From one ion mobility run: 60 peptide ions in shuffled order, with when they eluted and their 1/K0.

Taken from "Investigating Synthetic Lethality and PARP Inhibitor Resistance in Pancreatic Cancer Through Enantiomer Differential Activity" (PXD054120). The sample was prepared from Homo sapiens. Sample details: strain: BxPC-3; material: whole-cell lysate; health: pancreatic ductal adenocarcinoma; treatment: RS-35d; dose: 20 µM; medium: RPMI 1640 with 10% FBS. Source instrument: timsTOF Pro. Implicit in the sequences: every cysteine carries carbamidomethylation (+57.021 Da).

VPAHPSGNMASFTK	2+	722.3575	20.3	0.995
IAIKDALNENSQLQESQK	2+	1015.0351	28.1	1.176
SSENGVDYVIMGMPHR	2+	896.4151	35.2	1.139
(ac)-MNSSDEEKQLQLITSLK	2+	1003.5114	45.3	1.193
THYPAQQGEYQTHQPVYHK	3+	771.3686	15.7	0.944
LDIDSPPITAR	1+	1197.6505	32.0	1.258
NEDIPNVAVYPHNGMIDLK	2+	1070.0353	38.8	1.213
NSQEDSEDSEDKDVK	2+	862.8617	10.9	1.042
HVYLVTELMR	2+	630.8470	35.1	0.962
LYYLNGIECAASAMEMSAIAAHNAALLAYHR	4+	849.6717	57.2	1.108
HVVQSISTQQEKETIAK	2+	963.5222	17.6	1.220
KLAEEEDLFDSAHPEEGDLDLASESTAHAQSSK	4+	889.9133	34.5	1.112
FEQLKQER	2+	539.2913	12.0	0.867
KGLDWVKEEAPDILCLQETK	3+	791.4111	41.9	0.956
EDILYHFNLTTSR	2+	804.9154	35.1	1.062
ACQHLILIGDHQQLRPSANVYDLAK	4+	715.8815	34.3	0.953
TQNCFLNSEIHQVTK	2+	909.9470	29.3	1.114
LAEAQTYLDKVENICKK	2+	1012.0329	32.3	1.229
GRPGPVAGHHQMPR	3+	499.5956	11.0	0.835
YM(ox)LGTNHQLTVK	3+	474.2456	14.5	0.747
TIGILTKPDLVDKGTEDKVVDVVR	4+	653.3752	36.4	0.912
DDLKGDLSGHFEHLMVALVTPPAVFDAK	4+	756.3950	56.6	1.044
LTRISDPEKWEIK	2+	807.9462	21.7	1.080
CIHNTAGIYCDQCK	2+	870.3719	17.3	1.108
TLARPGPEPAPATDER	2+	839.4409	18.4	1.059
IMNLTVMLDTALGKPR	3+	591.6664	49.9	0.911
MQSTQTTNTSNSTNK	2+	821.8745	7.6	1.041
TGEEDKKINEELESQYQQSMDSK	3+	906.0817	28.3	0.962
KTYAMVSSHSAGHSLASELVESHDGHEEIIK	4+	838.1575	27.7	1.034
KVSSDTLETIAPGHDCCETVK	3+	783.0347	24.4	0.933
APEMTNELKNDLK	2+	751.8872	25.7	1.066
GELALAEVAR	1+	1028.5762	31.3	1.225
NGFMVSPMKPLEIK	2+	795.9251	37.8	1.098
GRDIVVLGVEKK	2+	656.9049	20.7	0.970
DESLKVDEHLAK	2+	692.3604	20.3	1.012
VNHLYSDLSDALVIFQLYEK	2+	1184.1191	57.4	1.307
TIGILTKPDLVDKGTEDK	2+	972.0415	29.6	1.181
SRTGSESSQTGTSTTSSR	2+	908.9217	7.4	1.065
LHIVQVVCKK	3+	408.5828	18.2	0.732
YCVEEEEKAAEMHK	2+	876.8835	19.8	1.144
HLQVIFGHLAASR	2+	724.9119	28.7	1.065
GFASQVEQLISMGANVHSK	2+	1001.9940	47.1	1.251
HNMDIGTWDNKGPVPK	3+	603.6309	25.4	0.879
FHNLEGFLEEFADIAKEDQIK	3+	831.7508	55.1	1.063
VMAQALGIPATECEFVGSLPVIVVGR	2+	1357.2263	57.8	1.379
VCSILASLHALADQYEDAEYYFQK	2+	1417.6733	57.8	1.394
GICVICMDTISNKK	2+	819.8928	31.0	1.087
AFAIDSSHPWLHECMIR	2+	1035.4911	36.1	1.227
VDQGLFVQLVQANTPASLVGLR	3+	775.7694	57.5	0.969
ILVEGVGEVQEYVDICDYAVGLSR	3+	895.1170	58.7	1.095
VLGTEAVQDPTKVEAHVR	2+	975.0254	25.9	1.187
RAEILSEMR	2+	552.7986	21.3	0.904
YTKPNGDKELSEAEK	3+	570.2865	14.7	0.866
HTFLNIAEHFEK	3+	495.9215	31.7	0.814
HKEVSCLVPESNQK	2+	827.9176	15.8	1.088
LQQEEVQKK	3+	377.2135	10.2	0.696
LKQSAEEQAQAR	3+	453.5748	7.8	0.745
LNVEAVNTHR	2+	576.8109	17.5	0.923
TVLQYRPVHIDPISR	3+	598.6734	30.5	0.876
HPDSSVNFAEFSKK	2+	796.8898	19.2	1.058